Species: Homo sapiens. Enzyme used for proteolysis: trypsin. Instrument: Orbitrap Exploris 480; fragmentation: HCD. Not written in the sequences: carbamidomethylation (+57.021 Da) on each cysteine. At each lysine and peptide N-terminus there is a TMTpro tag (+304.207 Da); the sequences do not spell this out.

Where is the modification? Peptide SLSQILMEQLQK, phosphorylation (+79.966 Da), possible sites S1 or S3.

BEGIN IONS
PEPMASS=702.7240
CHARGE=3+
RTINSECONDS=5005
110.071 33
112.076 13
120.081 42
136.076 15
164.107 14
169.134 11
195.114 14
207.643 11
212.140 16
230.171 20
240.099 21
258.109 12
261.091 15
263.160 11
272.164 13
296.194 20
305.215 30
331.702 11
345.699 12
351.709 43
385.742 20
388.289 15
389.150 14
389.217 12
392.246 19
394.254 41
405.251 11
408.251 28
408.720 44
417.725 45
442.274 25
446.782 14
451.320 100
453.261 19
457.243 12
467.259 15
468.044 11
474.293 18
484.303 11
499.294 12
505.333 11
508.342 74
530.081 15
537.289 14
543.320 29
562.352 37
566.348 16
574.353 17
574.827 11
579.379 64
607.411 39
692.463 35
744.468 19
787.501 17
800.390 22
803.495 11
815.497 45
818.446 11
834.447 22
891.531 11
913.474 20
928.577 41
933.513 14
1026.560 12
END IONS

Site assignment: S3 (SLS[Phospho]QILMEQLQK). The observation of b1 at 392.246 and b2 at 505.333 is consistent with S3 and inconsistent with S1.

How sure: 99%
Peak annotations: 451.32 [y1], 579.38 [y2], 692.46 [y3], 392.25 [b1], 505.33 [b2], 800.39 [b4], 913.47 [b5], 1026.56 [b6], 562.35 [y2-17], 803.50 [y4-17], 574.35 [b3-98], 815.50 [b5-98], 928.58 [b6-98], 389.15 [int MEQ], 305.22 [whole tag]